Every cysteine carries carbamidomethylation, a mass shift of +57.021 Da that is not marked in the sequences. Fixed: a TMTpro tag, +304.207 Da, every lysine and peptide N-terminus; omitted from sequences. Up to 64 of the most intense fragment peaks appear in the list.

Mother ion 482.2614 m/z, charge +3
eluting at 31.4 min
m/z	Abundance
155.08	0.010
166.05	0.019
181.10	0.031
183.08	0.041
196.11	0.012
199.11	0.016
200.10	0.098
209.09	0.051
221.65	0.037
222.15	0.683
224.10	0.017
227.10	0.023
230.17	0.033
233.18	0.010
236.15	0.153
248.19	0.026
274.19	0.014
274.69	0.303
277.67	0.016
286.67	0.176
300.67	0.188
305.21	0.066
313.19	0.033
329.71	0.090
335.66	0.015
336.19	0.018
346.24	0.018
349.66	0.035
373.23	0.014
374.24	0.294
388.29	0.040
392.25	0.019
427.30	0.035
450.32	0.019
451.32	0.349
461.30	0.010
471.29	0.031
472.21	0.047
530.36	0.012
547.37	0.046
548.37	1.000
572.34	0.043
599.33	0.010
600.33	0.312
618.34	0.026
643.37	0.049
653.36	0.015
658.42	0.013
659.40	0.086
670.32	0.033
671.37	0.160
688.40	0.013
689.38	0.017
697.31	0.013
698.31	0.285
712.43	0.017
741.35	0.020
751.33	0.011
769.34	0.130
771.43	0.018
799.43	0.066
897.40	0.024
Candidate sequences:
- S(+79.97)PEAQPK (99%)
Mods: phosphorylation on S1 | Molecular formula: C48[13C]14H104N11[15N]4O21P | Monoisotopic mass: 1443.7620 Da | Mass error: +0.3 ppm | Backbone bonds with an ion: 5 of 6 | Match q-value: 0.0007 | Neutral mass: 1443.762 Da
Matched peaks: 451.32 is y1 | 548.37 is y2 | 274.69 is y2^2 | 374.24 is y4^2 | 472.21 is b1 | 698.31 is b3 | 769.34 is b4 | 897.40 is b5 | 530.36 is y2-18 | 658.42 is y3-18 | 659.40 is y3-17 | 471.29 is b2-98 | 600.33 is b3-98 | 671.37 is b4-98 | 751.33 is b4-18 | 799.43 is b5-98 | 670.32 is a3 | 741.35 is a4 | 199.11 is internal PE-28 | 200.10 is internal AQ | 209.09 is internal PE-18 | 227.10 is internal PE | 305.21 is whole tag

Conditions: Material from Homo sapiens was analysed. Sample details: run type: fraction series; extract: Fe-NTA phosphopeptide enrichment; fraction: 11. Digestion was done with trypsin. Instrument: Orbitrap Ascend; fragmentation: HCD.